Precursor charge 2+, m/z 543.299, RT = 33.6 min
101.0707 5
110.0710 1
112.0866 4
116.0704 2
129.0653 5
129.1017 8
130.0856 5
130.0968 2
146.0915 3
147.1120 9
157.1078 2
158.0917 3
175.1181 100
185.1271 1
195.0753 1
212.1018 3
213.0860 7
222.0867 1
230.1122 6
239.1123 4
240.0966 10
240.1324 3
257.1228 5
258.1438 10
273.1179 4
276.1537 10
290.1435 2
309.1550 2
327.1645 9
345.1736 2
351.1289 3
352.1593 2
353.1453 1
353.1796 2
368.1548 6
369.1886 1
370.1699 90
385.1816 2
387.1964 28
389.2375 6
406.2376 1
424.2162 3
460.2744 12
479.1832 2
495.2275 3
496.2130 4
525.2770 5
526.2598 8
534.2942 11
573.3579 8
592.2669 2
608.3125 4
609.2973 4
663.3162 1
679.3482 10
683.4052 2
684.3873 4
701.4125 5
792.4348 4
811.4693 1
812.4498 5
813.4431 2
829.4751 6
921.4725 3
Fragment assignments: 101.0707: a1, 129.1017: y1-18, 130.0856: y1-17, 147.1120: y1, 239.1123: b2-18, 240.0966: b2-17, 257.1228: b2, 258.1438: y2-18, 276.1537: y2, 368.1548: b3-17, 385.1816: b3, 389.2375: y3, 406.2376: y7-18^2+, 460.2744: y4, 495.2275: b4-18, 496.2130: b4-17, 534.2942: precursor-18^2+, 573.3579: y5, 608.3125: b5-18, 609.2973: b5-17, 679.3482: b6-18, 683.4052: y6-18, 684.3873: y6-17, 701.4125: y6, 792.4348: b7-18, 811.4693: y7-18, 812.4498: y7-17, 829.4751: y7, 921.4725: b8-18
Sequences that fit:
1. QQQQLAIEK (very high, 99%)
Mods: none
Chemical formula: C46H80N14O16
Cleavages seen: 7 of 8
Organism: Vibrio cholerae
Stretches of unproven order: none

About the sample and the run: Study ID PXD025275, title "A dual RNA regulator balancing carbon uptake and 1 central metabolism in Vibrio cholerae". Sample: Vibrio cholerae O1 biovar El Tor str. N16961. Enzymatic digestion was performed using trypsin. Fragment spectra were generated by HCD and measured on Q Exactive Plus.